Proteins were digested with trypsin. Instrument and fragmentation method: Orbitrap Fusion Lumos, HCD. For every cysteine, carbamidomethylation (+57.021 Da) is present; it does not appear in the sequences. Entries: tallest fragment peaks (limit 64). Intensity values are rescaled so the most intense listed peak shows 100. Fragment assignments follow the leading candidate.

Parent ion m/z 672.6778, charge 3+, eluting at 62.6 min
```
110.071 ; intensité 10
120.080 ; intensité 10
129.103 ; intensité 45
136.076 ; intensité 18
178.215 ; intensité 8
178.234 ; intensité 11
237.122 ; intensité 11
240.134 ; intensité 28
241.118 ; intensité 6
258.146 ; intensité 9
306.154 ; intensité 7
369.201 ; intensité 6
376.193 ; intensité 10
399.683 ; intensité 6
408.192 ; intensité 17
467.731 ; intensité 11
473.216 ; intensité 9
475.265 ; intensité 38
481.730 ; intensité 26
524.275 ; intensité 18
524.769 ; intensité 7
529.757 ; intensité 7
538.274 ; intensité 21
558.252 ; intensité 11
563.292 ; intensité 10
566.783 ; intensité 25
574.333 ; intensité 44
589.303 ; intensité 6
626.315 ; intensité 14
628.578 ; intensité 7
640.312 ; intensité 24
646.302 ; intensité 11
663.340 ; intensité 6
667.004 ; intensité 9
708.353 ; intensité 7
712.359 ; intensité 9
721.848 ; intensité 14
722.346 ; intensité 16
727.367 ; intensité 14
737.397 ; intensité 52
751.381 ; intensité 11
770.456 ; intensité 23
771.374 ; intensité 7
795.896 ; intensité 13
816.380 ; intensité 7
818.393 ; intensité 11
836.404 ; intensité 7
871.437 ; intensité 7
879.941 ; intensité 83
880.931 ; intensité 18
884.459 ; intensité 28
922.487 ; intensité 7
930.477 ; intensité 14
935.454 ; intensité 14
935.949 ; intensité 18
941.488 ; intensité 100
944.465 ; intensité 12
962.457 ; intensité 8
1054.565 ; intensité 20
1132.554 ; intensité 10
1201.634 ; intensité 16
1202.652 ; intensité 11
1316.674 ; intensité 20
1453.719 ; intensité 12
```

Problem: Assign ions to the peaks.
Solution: [(376.19, "y3"), (475.27, "y4"), (574.33, "y5"), (737.40, "y6"), (369.20, "y6^2"), (884.46, "y7"), (941.49, "y8"), (1054.57, "y9"), (1201.63, "y10"), (1316.67, "y11"), (1453.72, "y12"), (727.37, "y12^2"), (795.90, "y13^2"), (879.94, "y15^2"), (944.47, "y16^2"), (258.15, "b2"), (563.29, "b5"), (408.19, "b7^2"), (962.46, "b8"), (481.73, "b8^2"), (538.27, "b9^2"), (1132.55, "b10"), (566.78, "b10^2"), (640.31, "b11^2"), (721.85, "b12^2"), (771.37, "b13^2"), (871.44, "y15-17^2"), (935.45, "y16-18^2"), (935.95, "y16-17^2"), (240.13, "b2-18"), (241.12, "b2-17"), (399.68, "b7-17^2"), (473.22, "b8-17^2"), (529.76, "b9-17^2"), (667.00, "prec-17^3"), (110.07, "imm(H)"), (120.08, "imm(F)"), (136.08, "imm(Y)"), (722.35, "b12^2 isotope")]

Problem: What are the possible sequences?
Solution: KEPAHHDFLGFYVVNSR 0.99

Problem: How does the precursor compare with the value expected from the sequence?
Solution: Theory gives m/z 672.6744; the error is then +5.1 ppm.

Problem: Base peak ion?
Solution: Assignment for m/z 941.488: y8, i.e. the last 8 residues (GFYVVNSR), charge 1+.

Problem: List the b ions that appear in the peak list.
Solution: b2, b5, b7, b8, b9, b10, b11, b12 and b13.